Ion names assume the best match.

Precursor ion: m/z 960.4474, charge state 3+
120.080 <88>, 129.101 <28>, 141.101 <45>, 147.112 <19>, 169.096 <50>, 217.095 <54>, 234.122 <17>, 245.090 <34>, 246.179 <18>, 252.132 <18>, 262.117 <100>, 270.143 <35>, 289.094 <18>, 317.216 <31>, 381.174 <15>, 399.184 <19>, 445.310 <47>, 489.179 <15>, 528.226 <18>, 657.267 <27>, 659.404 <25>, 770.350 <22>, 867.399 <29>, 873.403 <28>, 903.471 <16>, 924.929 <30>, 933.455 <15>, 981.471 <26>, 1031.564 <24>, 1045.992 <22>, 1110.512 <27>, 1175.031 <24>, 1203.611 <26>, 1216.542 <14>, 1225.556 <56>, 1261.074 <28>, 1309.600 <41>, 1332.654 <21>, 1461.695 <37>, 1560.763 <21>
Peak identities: y1 +K at 147.11; y2 +V at 246.18; y3 +A at 317.22; y4 +K at 445.31; y6 +VD at 659.40; y8 +ED at 903.47; y9 +K at 1031.56; y11 +GD at 1203.61; y12 +E at 1332.65; y13 +E at 1461.70; y14 +V at 1560.76; y16^2 +C(cam)Q at 924.93; y17^2 +L at 981.47; y18^2 +E at 1045.99; y19^2 +E at 1110.51; y20^2 +E at 1175.03; y21^2 +T at 1225.56; y22^2 +A at 1261.07; y23^2 +P at 1309.60; y23^3 at 873.40; b2 +FN at 262.12; y1-H2O at 129.10; y21-H2O^2 at 1216.54; b2-NH3 at 245.09; a2 at 234.12; int PA-CO at 141.10; int PA at 169.10; int PAT-H2O at 252.13; int PAT at 270.14; int C(cam)Q at 289.09; int PATE at 399.18; int TEEE at 489.18; int PATEE at 528.23; int PATEEE at 657.27; immonium F at 120.08
Candidate peptides:
1. FNPATEEELC(cam)QVEEGDKEDVDKAVK | 99%
PTMs: carbamidomethylation on C10
Monoisotopic mass: 2878.3178 Da
Explained intensity: 89%
Bond coverage: 19 of 24
Source protein: Aldehyde dehydrogenase 1A1 (ALDH1A1, P00352)
Residues: 41-65
Species: Homo sapiens
Neutral mass: 2878.320 Da
Order not shown by the fragments: F1-N2, C10-Q11, G15-D16, E18-D19, V20-D21

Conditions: Species of origin: Homo sapiens. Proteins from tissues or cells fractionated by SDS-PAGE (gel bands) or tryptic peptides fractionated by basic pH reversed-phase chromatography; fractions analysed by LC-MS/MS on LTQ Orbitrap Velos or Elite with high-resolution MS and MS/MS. Conditions of this sample: clinical group: histologically normal; time: fetal; material: liver; extract: basic reversed-phase peptide fractionation; method: basic reversed-phase fractionation, LTQ Orbitrap Elite; fraction: 04. Ion dissociation was performed by HCD.